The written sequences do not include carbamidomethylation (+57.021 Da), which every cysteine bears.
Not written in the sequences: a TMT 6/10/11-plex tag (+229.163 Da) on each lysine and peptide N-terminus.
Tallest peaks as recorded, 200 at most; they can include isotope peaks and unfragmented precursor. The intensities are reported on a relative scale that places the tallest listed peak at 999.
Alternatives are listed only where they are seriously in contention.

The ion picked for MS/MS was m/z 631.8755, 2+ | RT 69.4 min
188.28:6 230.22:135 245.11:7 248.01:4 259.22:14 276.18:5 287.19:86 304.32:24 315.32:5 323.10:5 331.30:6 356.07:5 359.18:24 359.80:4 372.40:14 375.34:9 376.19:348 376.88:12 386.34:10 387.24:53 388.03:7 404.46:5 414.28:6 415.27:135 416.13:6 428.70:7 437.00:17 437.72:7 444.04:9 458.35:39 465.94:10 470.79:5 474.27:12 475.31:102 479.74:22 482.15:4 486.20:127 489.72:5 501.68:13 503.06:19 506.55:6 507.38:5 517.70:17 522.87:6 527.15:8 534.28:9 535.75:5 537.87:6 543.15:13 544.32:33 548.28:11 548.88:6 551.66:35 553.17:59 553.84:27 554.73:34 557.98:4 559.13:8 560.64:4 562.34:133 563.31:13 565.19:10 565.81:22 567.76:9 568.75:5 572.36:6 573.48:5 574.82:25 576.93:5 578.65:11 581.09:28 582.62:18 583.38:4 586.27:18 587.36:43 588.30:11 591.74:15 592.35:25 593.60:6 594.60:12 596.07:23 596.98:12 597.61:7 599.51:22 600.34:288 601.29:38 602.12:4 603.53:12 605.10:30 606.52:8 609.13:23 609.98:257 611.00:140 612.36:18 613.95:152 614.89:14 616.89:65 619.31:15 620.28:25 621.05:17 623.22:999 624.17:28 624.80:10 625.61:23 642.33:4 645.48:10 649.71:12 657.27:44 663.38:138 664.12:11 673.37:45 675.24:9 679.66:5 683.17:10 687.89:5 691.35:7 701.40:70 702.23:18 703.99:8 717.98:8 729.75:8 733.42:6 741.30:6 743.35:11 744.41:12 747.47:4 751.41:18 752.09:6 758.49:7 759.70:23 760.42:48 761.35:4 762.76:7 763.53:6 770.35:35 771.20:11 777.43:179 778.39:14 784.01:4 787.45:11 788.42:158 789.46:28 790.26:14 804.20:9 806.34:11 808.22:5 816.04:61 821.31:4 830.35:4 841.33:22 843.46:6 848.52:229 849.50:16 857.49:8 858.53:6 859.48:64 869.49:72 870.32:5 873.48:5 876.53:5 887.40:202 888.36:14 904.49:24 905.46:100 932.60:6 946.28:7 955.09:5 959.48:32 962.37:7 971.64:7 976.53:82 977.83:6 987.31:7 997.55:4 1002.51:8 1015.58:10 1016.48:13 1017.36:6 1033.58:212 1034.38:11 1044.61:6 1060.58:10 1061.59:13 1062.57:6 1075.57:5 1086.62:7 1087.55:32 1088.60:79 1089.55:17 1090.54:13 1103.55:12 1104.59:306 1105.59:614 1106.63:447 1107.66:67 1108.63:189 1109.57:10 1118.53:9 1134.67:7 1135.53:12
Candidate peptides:
1. GQANTSVK	99%
Modifications: only the fixed ones | Calculated monoisotopic mass: 1261.7396 Da | Mass error: -2.5 ppm | Intensity explained: 45% | Bonds covered: 7 of 7 | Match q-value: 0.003 | Protein: Long-chain-fatty-acid--CoA ligase 1 (Acsl1, P18163) | Taxon: Rattus norvegicus | Peptide ends: one end was not made by the enzyme
Marked peaks: 623.22 -> p-H2O²⁺; 376.19 -> y1; 600.34 -> b4; 848.52 -> y6; 887.40 -> b7; 777.43 -> y5; 788.42 -> b6; 663.38 -> y4; 415.27 -> b2; 562.34 -> y3; 486.20 -> b3; 475.31 -> y2; 287.19 -> b1; 976.53 -> y7; 869.49 -> b7-H2O; 701.40 -> b5; 859.48 -> a7; 387.24 -> a2; 673.37 -> a5; 601.29 -> b4 isotope; 770.35 -> b6-H2O; 544.32 -> y3-H2O; 959.48 -> y7-NH3; 789.46 -> b6 isotope; 359.18 -> y1-NH3; 702.23 -> b5 isotope; 849.50 -> y6 isotope; 888.36 -> b7 isotope; 778.39 -> y5 isotope; 563.31 -> y3 isotope; 771.20 -> b6-H2O isotope; 416.13 -> b2 isotope; 870.32 -> b7-H2O isotope

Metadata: The sample is from Rattus norvegicus. Conditions of this sample: strain: Han Wistar (RjHan:WI); time: 12 weeks on diet; diet: CDAA and CSAA animals mixed in one TMT plex. Protease: trypsin. Run on Orbitrap Fusion Lumos, fragmented with CID. Fragments were measured at unit resolution, so match them within 0.5 m/z.